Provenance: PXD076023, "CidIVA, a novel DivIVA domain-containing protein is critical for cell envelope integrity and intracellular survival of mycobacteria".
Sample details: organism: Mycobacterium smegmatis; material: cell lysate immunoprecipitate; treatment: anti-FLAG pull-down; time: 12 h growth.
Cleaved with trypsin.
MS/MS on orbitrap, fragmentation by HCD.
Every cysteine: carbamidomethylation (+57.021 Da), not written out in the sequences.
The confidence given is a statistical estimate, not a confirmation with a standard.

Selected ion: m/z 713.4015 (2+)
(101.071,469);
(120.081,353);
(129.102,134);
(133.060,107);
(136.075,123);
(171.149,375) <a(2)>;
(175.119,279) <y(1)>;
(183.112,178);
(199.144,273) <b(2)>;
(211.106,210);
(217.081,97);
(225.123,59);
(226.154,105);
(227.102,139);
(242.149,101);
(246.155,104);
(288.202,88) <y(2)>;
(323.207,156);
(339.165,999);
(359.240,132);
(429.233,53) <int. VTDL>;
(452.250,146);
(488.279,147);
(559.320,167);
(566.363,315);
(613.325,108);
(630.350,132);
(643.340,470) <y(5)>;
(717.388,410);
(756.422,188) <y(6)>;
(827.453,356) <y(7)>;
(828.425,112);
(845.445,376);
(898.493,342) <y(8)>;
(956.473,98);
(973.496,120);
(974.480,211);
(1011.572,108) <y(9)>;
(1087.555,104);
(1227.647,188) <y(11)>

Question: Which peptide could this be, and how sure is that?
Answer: VVTDLAAIPEELR
How sure: near certain